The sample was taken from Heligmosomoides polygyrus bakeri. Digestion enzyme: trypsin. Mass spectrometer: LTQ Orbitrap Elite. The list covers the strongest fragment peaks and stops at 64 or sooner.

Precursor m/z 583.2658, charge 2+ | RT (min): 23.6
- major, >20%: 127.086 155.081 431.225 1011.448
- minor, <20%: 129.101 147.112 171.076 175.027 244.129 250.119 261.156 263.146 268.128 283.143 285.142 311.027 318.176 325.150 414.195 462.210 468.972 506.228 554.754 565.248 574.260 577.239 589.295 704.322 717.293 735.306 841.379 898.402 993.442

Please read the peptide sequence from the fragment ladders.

The precursor has m/z 583.2658 and charge 2+, which gives a neutral mass of 1164.517 Da.

y series from the C-terminal end, starting value H2O + H+ (19.018):
y1 147.112: +128.094 = K
y2 261.156: +114.044 = N
y3 318.176: +57.020 = G
y4 431.225: +113.049 = P(+15.99)
y6 589.295: +158.070 = possibly A + S, or G + T (order not shown)
y7 704.322: +115.027 = D
y8 841.379: +137.057 = H
y9 898.402: +57.023 = G
y10 1011.448: +113.046 = P(+15.99)
Taking the last y ion from MH+ leaves 154.08 = possibly G + P (order not shown)

b-ion series, N-terminus onward, starting at 1.007 (a proton):
b2 155.081: +154.074 = possibly G + P (order not shown)
b3 268.128: +113.047 = P(+15.99)
b4 325.150: +57.022 = G
b5 462.210: +137.060 = H
b6 577.239: +115.029 = D
b8 735.306: +158.067 = possibly A + S, or G + T (order not shown)

Putting the steps together: [gap 154.074]P[+15.9949]GHD[gap 158.067]P[+15.9949]GNK. This is not a full sequence.

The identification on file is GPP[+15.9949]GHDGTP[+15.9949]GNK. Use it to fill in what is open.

154.074: GP, 154.074 by calculation
158.067: GT, 158.069 by calculation
Its calculated mass is 1164.516 Da, and the precursor gives 1164.517.

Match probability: 90%
Labelled peaks: 127.086 a2, 129.101 y1-H2O, 147.112 y1, 155.081 b2, 171.076 internal P[+15.9949]G, 244.129 y2-NH3, 250.119 b3-H2O, 261.156 y2, 268.128 b3, 318.176 y3, 325.150 b4, 414.195 y4-NH3, 431.225 y4, 462.210 b5, 506.228 y10++, 554.754 y11++, 574.260 p-H2O++, 577.239 b6, 589.295 y6, 704.322 y7, 717.293 b8-H2O, 735.306 b8, 841.379 y8, 898.402 y9, 993.442 y10-H2O, 1011.448 y10